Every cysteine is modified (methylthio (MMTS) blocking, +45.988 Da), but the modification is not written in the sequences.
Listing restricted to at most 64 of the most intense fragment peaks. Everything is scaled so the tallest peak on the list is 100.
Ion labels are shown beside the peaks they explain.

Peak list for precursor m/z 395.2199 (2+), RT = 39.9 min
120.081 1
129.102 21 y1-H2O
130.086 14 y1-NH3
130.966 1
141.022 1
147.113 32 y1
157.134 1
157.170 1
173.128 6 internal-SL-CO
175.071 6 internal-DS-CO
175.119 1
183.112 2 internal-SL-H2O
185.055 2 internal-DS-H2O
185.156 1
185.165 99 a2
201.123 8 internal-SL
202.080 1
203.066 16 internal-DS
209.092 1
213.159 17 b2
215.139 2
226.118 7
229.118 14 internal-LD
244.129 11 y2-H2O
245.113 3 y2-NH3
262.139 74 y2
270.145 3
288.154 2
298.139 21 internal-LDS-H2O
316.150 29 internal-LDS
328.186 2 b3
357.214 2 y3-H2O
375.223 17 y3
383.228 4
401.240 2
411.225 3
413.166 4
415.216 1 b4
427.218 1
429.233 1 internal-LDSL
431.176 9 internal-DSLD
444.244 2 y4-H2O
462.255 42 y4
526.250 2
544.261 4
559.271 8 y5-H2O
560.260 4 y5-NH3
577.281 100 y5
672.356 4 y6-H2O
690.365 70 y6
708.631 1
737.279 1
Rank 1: VLDSLDK - 0.99
Theoretical neutral mass: 788.4280 Da
Precursor mass error: -3.5 ppm

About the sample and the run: organism=Marchantia polymorpha. The digest was prepared with trypsin. The fragmentation method was HCD, and the measurements were made on Orbitrap Exploris 480.